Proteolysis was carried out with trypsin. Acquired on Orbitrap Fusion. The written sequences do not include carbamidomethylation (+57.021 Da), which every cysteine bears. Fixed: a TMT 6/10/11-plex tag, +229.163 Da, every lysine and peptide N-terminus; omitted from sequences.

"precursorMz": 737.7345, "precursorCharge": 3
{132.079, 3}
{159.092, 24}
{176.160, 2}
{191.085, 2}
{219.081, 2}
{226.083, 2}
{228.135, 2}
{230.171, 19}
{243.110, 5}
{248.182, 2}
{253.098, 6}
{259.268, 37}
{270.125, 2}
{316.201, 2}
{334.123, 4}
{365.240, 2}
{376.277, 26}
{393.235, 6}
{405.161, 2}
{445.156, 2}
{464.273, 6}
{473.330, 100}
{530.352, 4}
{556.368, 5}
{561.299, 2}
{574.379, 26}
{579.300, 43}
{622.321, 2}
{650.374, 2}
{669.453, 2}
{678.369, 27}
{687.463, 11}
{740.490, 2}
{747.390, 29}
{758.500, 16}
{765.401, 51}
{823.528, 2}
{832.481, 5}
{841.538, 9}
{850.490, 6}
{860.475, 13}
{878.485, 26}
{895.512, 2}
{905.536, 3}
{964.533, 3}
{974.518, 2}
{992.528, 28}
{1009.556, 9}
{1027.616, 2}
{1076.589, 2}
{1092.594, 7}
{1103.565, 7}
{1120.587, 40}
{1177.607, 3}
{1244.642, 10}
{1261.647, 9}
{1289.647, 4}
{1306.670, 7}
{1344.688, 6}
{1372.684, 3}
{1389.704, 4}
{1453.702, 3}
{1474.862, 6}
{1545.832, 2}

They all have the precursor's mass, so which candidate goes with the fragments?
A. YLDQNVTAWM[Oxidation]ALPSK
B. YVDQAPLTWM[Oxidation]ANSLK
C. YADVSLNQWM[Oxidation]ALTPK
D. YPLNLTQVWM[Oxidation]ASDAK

Candidate C: YADVSLNQWM[Oxidation]ALTPK. Totals of matched b and y ions: 2 for A, 2 for B, 16 for C and 2 for D.

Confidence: very high, 99%
Annotated peaks:
159.092: imm W
191.085: int M[Oxidation]A-CO
219.081: int M[Oxidation]A
228.135: int LN
230.171: intact tag
243.110: int NQ
334.123: int WM[Oxidation]
365.240: a1
376.277: y1
393.235: b1
405.161: int WM[Oxidation]A
464.273: b2
473.330: y2
556.368: y3-H2O
574.379: y3
579.300: b3
650.374: a4
669.453: y4-H2O
678.369: b4
687.463: y4
740.490: y5-H2O
747.390: b5-H2O
758.500: y5
765.401: b5
841.538: y6-CH4SO
850.490: a6
860.475: b6-H2O
878.485: b6
905.536: y6
964.533: a7
974.518: b7-H2O
992.528: b7
1027.616: y7-CH4SO
1092.594: a8
1103.565: b8-NH3
1120.587: b8
1289.647: b9-NH3
1306.670: b9
1389.704: b10-CH4SO
1453.702: b10